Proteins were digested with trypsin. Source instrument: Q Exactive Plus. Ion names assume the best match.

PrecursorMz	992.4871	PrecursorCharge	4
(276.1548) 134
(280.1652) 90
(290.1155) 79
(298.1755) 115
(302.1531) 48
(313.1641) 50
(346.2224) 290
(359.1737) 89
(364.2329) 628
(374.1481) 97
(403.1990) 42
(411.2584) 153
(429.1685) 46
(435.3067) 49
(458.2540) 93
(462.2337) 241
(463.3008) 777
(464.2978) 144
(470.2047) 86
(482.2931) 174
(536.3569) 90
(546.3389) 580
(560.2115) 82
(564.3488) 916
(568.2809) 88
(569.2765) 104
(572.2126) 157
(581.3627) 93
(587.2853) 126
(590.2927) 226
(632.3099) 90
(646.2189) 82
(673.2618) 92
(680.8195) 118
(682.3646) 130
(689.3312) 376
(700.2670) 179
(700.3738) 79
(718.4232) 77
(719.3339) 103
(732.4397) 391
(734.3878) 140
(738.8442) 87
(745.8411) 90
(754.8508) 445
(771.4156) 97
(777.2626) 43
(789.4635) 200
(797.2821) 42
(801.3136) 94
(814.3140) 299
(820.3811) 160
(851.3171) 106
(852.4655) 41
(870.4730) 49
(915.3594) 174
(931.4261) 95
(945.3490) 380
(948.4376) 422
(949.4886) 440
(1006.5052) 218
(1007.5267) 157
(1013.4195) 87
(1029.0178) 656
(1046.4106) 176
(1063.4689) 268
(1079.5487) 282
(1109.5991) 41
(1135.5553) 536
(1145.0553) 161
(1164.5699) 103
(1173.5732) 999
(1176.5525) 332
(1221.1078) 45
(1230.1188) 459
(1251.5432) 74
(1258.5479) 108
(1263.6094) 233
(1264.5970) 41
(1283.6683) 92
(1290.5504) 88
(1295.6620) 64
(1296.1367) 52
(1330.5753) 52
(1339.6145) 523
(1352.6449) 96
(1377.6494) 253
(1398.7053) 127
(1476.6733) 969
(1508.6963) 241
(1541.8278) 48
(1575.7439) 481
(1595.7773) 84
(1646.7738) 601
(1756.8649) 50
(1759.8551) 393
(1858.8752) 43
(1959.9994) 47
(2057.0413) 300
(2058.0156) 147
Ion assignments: 276.15 = y2 | 462.23 = y3 | 590.29 = y4 | 719.33 = y5 | 820.38 = y6 | 948.44 = y7 | 1063.47 = y8 | 1176.55 = y9 | 1339.61 = y10 | 1476.67 = y11 | 738.84 = y11++ | 1575.74 = y12 | 1646.77 = y13 | 1759.86 = y14 | 587.29 = y14+++ | 1960.00 = y16 | 2057.04 = y17 | 1029.02 = y17++ | 1079.55 = y18++ | 1145.06 = y19++ | 1173.57 = y20++ | 1230.12 = y21++ | 1352.64 = y23++ | 1858.88 = y33++ | 364.23 = b3 | 463.30 = b4 | 564.35 = b5 | 732.44 = b7 | 789.46 = b8 | 949.49 = b9 | 1006.51 = b10 | 1135.56 = b11 | 568.28 = b11++ | 1263.61 = b12 | 632.31 = b12++ | 1377.65 = b13 | 689.33 = b13++ | 1508.70 = b14 | 754.85 = b14++ | 1164.57 = y20-H2O++ | 1221.11 = y21-H2O++ | 346.22 = b3-H2O | 546.34 = b5-H2O | 680.82 = b13-NH3++ | 745.84 = b14-H2O++ | 435.31 = a4 | 536.36 = a5 | 280.17 = int. VTP-H2O | 290.12 = int. GMT | 298.18 = int. VTP | 302.15 = int. MIG | 359.17 = int. NMI | 374.15 = int. QNM | 403.20 = int. IGMT | 411.26 = int. IVTP | 429.17 = int. GEQN | 482.29 = int. PTVIA | 572.21 = int. PAGC[Carbamidomethyl]GE | 581.36 = int. PTVIAV
Suggested sequence: HLIVTPAGC[Carbamidomethyl]GEQNMIGMTPTVIAVHYLDQTEQWEK
Estimated probability: 99%
Chemical formula: C174H272N46O54S3 | Theoretical neutral mass: 3965.9114 Da | Mass error: +2.0 ppm | Share of listed intensity explained: 80% | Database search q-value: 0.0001 | Order not shown by the fragments: H1-L2, P6-A7, T20-V21, E34-K35